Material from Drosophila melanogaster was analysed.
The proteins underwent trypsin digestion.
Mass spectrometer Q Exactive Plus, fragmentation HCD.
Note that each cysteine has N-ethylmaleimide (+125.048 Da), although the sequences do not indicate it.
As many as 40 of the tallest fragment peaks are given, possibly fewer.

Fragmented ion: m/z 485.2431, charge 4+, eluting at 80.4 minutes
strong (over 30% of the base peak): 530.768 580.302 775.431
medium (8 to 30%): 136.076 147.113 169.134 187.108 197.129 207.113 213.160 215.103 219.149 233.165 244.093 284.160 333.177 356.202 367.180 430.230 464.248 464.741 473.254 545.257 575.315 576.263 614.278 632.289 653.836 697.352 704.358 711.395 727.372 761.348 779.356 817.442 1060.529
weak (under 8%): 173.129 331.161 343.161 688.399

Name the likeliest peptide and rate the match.
* SKDVDSFVDQLKNEGEK (0.99)

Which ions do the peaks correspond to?
147.113 y1 | 187.108 internal DV-CO | 215.103 internal DV | 244.093 internal DQ | 331.161 b3 | 333.177 y3 | 343.161 internal VDQ | 430.230 b4 | 464.248 y8-H2O(2+) | 464.741 y8-NH3(2+) | 473.254 y8(2+) | 530.768 y9(2+) | 545.257 b5 | 576.263 y5 | 580.302 y10(2+) | 614.278 b6-H2O | 632.289 b6 | 653.836 y11(2+) | 697.352 y12(2+) | 704.358 y6 | 761.348 b7-H2O | 779.356 b7 | 817.442 y7 | 1060.529 y9

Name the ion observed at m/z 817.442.
The peak at m/z 817.442 is the ion y7, which here means the last 7 residues (LKNEGEK), charge 1+.

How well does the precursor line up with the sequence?
Calc. m/z 485.2417, error +2.8 ppm.